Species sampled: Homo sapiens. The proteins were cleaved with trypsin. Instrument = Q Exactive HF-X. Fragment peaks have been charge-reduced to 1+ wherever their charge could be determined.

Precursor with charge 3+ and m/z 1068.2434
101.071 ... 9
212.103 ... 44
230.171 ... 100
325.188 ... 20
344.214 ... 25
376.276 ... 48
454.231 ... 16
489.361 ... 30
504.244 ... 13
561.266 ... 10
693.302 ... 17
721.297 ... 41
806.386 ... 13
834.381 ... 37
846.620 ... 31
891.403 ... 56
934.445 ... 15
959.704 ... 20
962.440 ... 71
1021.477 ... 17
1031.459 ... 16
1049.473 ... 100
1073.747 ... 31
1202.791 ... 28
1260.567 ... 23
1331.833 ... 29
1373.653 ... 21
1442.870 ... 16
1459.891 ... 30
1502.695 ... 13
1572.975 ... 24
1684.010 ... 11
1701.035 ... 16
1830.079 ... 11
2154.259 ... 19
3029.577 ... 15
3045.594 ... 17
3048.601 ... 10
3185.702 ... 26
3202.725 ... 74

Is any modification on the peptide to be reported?
Yes, the peptide is modified: a TMT 6/10/11-plex tag on the N-terminus, carbamidomethylation on C2, carbamidomethylation on C4, a TMT 6/10/11-plex tag on K20 and a TMT 6/10/11-plex tag on K22.

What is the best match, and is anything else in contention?
1. (+229.16)-NC(+57.02)GC(+57.02)LGASPNLEQLQEENLK(+229.16)LK(+229.16) (high)

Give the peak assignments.
101.071 = immonium Q, 212.103 = int PN, 230.171 = intact tag, 325.188 = int PNL, 344.214 = b1, 376.276 = y1, 454.231 = int PNLE, 489.361 = y2, 504.244 = b2, 561.266 = b3, 693.302 = a4, 721.297 = b4, 806.386 = a5, 834.381 = b5, 846.620 = y3, 891.403 = b6, 934.445 = a7, 959.704 = y4, 962.440 = b7, 1021.477 = a8, 1031.459 = b8-H2O, 1049.473 = b8, 1073.747 = y5, 1202.791 = y6, 1260.567 = b10, 1331.833 = y7, 1373.653 = b11, 1442.870 = y8-NH3, 1459.891 = y8, 1502.695 = b12, 1572.975 = y9, 1684.010 = y10-NH3, 1701.035 = y10, 1830.079 = y11, 2154.259 = y14, 3202.725 = prec

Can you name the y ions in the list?
y1, y2, y3, y4, y5, y6, y7, y8, y9, y10, y11 and y14.